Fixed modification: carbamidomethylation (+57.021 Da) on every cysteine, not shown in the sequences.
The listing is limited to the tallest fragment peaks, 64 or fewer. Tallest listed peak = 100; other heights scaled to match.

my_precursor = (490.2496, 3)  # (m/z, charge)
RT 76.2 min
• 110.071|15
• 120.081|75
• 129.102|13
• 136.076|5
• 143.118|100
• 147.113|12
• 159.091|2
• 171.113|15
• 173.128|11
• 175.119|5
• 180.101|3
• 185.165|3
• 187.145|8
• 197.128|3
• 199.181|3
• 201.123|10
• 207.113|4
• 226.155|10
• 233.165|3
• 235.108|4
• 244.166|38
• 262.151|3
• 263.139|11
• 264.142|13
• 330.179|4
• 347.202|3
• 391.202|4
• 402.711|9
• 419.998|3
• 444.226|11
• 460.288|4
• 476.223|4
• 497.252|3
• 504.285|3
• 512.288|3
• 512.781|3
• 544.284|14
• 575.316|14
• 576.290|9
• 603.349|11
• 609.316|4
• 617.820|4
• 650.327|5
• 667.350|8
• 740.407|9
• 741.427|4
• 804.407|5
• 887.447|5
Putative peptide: GLFSLM[+15.9949]HYLM[+15.9949]PK
P(correct): 99%
Modified residues: oxidation on M6 and oxidation on M10
Molecular formula: C68H105N15O17S2
Theoretical neutral mass: 1467.7254 Da
Error: +1.0 ppm
Explained intensity: 79%
Bond coverage: 9 of 11
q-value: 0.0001
Precursor neutral mass: 1467.727 Da
Residues the ladder does not order: G1-L2, S4-L5
Labelled peaks:
147.113  y1
244.166  y2
391.202  y3
504.285  y4
667.350  y5
804.407  y6
402.711  y6(2+)
476.223  y7(2+)
576.290  y9(2+)
171.113  b2
129.102  y1-H2O
226.155  y2-H2O
603.349  y5-CH4SO
650.327  y5-NH3
740.407  y6-CH4SO
887.447  y7-CH4SO
444.226  y7-CH4SO(2+)
544.284  y9-CH4SO(2+)
143.118  a2
173.128  int(SL-CO)
201.123  int(SL)
207.113  int(FS-CO)
235.108  int(FS)
110.071  immonium H
120.081  immonium F
136.076  immonium Y

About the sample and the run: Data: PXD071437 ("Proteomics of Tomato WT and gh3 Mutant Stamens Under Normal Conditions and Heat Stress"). Sample source (organism): Solanum lycopersicum. Digestion of the proteins employed trypsin. Instrument of acquisition: Q Exactive.